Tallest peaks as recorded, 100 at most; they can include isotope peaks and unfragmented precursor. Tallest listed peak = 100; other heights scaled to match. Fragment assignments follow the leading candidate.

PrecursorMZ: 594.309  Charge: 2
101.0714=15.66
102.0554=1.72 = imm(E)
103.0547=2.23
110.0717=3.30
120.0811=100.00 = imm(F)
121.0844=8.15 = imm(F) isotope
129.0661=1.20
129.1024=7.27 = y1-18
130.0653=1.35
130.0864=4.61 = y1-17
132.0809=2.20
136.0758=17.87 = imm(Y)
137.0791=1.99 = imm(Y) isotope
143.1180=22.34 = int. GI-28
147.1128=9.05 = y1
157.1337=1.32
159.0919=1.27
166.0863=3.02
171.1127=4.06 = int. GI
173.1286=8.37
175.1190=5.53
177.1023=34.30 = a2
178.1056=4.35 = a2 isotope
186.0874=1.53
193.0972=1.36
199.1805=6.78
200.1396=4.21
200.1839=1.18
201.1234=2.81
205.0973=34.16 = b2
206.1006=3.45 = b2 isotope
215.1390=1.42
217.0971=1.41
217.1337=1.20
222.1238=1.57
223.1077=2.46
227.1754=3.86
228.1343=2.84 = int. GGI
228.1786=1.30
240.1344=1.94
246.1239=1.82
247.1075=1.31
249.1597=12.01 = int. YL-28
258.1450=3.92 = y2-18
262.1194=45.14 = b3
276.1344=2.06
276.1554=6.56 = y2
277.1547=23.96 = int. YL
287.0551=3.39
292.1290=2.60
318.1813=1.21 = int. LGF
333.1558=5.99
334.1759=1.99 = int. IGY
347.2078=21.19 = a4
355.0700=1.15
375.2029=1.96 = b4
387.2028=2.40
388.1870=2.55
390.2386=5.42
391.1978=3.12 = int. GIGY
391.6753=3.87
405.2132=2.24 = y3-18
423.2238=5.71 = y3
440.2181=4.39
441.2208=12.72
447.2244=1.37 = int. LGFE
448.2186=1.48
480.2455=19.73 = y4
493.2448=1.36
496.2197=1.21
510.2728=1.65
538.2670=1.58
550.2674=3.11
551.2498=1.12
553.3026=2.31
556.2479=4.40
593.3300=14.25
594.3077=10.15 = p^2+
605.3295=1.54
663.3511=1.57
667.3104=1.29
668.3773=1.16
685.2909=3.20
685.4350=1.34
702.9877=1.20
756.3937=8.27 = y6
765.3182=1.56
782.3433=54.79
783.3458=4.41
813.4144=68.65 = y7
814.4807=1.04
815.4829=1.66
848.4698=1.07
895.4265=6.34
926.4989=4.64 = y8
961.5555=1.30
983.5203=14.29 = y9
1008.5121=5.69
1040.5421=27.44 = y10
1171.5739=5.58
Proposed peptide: FGGIGYLGFEK [99%]
Modifications: none
Elemental formula: C58H82N12O15
Bonds covered: 9 of 10

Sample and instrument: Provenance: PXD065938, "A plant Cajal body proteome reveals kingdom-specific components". This sample is of Nicotiana benthamiana origin. Conditions of this sample: material: leaf; extract: streptavidin-enriched biotinylated proteins; treatment: biotin labelling; method: Q Exactive HF, top7; pooled peak list. Digestion enzyme: trypsin. Peaks come from MaxQuant's processed lists, in which most multiply charged fragments are given as 1+.